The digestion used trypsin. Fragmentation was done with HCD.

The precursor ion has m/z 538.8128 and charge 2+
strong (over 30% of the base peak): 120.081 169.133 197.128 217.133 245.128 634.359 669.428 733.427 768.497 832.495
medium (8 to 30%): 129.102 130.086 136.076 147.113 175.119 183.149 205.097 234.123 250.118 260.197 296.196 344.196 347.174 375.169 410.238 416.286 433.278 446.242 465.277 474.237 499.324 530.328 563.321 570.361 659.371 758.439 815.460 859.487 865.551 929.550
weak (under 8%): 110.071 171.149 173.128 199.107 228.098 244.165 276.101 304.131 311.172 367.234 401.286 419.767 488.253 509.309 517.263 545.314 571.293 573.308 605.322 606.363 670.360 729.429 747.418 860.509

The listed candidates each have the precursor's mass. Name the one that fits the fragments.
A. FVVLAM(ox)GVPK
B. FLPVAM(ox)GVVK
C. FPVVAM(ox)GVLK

Candidate C: FPVVAM(ox)GVLK.

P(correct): 0.99
Interpreted peaks:
y1: 147.113
y2: 260.197
y4: 416.286
y5: 563.321
y6: 634.359
y7: 733.427
y8: 832.495
y9: 929.550
y9 2+: 465.277
b2: 245.128
b3: 344.196
y1-H2O: 129.102
y1-NH3: 130.086
y5-CH4SO: 499.324
y6-CH4SO: 570.361
y7-CH4SO: 669.428
y8-CH4SO: 768.497
y9-CH4SO: 865.551
y9-CH4SO 2+: 433.278
a2: 217.133
int PV-CO: 169.133
int PV: 197.128
int AM(ox)G: 276.101
int PVV: 296.196
int M(ox)GV: 304.131
int PVVA: 367.234
int VAM(ox)G: 375.169
int PVVAM(ox)G: 571.293
Imm-F: 120.081